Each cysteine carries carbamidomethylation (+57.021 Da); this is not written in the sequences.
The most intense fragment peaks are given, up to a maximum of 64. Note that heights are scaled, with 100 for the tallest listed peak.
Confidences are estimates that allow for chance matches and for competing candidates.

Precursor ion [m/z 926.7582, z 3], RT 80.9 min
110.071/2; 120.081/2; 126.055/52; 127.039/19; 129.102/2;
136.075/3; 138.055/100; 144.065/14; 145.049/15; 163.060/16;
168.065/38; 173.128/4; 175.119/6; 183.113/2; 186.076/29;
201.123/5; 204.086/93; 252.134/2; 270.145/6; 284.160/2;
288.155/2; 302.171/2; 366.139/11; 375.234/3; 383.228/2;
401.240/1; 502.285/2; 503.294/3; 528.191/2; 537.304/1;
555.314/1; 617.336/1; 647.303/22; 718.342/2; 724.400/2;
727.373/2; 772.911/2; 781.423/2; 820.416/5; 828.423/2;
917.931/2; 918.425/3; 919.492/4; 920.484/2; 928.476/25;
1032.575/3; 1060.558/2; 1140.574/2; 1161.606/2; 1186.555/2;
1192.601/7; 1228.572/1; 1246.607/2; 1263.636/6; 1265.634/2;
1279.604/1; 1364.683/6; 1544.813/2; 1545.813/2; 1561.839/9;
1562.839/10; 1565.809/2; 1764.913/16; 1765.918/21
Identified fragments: 138.055 -> HexNAc fragment, 144.065 -> HexNAc fragment, 168.065 -> HexNAc-2H2O, 173.128 -> a2, 175.119 -> y1, 183.113 -> b2-H2O, 186.076 -> HexNAc-H2O, 201.123 -> b2, 204.086 -> HexNAc, 270.145 -> b3-H2O, 284.160 -> TSL-H2O internal, 288.155 -> b3, 302.171 -> TSL internal, 366.139 -> HexHexNAc, 375.234 -> y3, 383.228 -> b4-H2O, 401.240 -> b4, 502.285 -> b5, 503.294 -> y4, 528.191 -> Hex2HexNAc, 555.314 -> b6-H2O, 617.336 -> y5, 781.423 -> Y0^2, 828.423 -> b8-H2O, 1060.558 -> y9, 1161.606 -> y10, 1561.839 -> Y0, 1562.839 -> Y0 isotope, 1764.913 -> Y1, 1765.918 -> Y1 isotope
Proposed sequence: VTSLTACLVN[+1216.4229]QSLR (high)
Mods: an N-glycan of composition HexNAc2Hex5 on N10
Precursor error: +0.2 ppm
From protein: Thy-1 membrane glycoprotein (THY1, F6QMY2)
Species: Bos taurus

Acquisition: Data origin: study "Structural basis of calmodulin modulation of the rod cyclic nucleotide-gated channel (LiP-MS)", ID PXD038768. Biological source: Bos taurus. Recorded for this sample: material: rod outer segment membranes. Peptides were produced with trypsin as the protease. These are HCD spectra acquired on Orbitrap Exploris 480.